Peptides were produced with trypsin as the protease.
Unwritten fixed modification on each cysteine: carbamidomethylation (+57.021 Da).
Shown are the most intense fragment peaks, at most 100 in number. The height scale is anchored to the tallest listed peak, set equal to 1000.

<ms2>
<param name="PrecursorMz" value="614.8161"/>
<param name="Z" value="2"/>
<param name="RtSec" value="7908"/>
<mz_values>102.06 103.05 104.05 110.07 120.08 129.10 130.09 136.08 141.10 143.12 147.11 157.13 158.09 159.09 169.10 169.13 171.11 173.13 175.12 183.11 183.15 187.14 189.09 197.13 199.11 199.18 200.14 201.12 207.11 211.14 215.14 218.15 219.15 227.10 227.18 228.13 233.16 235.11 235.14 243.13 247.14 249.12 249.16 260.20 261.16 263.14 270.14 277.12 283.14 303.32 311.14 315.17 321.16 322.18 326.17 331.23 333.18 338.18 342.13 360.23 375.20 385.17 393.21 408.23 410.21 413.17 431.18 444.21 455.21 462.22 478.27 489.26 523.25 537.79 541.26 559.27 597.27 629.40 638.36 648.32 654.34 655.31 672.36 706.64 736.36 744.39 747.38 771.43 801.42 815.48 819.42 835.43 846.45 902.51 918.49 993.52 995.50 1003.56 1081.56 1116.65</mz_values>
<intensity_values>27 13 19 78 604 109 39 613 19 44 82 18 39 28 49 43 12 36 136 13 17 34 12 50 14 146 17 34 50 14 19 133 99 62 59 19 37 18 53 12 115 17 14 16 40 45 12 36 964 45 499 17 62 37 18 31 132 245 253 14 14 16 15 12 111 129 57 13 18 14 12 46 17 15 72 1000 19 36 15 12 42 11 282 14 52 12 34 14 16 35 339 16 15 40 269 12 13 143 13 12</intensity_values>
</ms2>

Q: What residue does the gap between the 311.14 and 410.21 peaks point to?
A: A difference of 99.07 is observed; it matches valine (V), residue mass 99.07.

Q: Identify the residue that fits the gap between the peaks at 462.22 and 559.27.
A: The gap amounts to 97.05; the matching residue is proline (P) at residue mass 97.05.

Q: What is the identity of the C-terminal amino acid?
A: It is lysine (K).

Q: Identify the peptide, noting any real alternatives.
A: FYVFLPEDAK
Probability: 0.99

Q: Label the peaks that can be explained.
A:
147.11 → y1
218.15 → y2
333.18 → y3
462.22 → y4
559.27 → y5
672.36 → y6
819.42 → y7
918.49 → y8
1081.56 → y9
311.14 → b2
410.21 → b3
129.10 → y1-H2O
130.09 → y1-NH3
200.14 → y2-H2O
201.12 → y2-NH3
315.17 → y3-H2O
444.21 → y4-H2O
541.26 → y5-H2O
654.34 → y6-H2O
801.42 → y7-H2O
283.14 → a2
183.15 → int. LP-CO
199.11 → int. PE-CO
211.14 → int. LP
219.15 → int. VF-CO
227.10 → int. PE
233.16 → int. FL-CO
235.14 → int. YV-CO
247.14 → int. VF
261.16 → int. FL
263.14 → int. YV
342.13 → int. PED
360.23 → int. VFL
413.17 → int. PEDA
455.21 → int. LPED
102.06 → immonium E
120.08 → immonium F
136.08 → immonium Y